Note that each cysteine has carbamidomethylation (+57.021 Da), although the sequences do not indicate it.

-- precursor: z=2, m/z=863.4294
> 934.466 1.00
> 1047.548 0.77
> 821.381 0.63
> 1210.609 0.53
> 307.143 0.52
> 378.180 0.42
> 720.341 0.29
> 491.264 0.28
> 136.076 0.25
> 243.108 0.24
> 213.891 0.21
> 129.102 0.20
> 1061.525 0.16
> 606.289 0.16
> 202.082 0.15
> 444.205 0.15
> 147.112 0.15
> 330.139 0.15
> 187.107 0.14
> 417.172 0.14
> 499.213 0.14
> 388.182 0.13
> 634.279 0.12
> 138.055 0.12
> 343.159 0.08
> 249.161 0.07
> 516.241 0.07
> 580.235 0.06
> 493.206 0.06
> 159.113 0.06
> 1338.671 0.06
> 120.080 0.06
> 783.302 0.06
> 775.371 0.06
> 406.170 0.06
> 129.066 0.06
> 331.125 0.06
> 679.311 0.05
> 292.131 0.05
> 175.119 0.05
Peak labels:
y1 +K: 147.11
y2 +C: 307.14
y3 +A: 378.18
y4 +L: 491.26
y5 +D: 606.29
y6 +N: 720.34
y7 +T: 821.38
y8 +L: 934.47
y9 +I: 1047.55
y10 +Y: 1210.61
y11 +Q: 1338.67
b2 +VS: 187.11
b4 +SN: 388.18
b5 +Q: 516.24
y1-H2O: 129.10
b5-NH3: 499.21
a2: 159.11
int(SN): 202.08
int(NQ): 243.11
int(QY): 292.13
int(SNQ): 330.14
int(TND): 331.13
int(NDL): 343.16
int(NQY): 406.17
int(SSNQ): 417.17
int(LTND): 444.21
int(SNQY): 493.21
imm(Y): 136.08
Peptide call: VSSNQYILTNDLACK
Match probability: 99%
Next best: none
Modified residues: only the fixed ones
Mass error: +2.3 ppm
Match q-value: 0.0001
Protein match: Sushi, von Willebrand factor type A, EGF and pentraxin domain-containing protein 1 (DPMN_153624, A0A9D4J685)
Organism: Dreissena polymorpha

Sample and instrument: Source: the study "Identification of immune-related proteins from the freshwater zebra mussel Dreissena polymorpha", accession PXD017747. Sample: Dreissena polymorpha. Peptides were generated by digestion with trypsin. Spectra from Q Exactive HF.